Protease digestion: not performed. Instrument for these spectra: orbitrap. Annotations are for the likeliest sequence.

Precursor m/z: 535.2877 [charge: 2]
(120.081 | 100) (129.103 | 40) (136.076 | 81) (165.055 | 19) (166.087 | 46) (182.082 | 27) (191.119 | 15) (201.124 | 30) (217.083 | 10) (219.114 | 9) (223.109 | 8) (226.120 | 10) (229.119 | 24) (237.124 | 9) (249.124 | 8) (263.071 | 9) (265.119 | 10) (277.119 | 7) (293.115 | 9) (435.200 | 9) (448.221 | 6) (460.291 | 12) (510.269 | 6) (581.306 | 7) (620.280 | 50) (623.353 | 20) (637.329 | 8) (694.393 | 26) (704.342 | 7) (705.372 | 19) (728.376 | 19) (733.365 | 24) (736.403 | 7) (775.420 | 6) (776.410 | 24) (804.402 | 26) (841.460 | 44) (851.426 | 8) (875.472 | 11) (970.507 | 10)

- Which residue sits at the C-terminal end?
  Leucine or isoleucine, i.e. L/I.

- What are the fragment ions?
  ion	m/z
y4+	460.291
y5+ +Y	623.353
y6+ +A	694.393
y7+ +F	841.460
y8+ +E	970.507
b2+ +VE	229.119
a2+	201.124
int(FA-CO)	191.119
int(FA)	219.114
int(YT-CO)	237.124
int(EF-CO)	249.124
int(YT)	265.119
int(EF)	277.119
Imm-F	120.081
Imm-Y	136.076

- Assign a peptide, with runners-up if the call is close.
  1) VEFAYTARI	0.99

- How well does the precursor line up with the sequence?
  The calculated m/z comes out at 535.2875, for an error of +0.4 ppm.

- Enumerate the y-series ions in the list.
  y4, y5, y6, y7 and y8.

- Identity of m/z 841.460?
  The peak at m/z 841.460 is assigned to y7+, which represents the last 7 residues (FAYTARI), charge 1+.

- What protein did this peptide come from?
  Kelch-like protein 7 (KLHL7, Q8IXQ5), residues 99 to 107.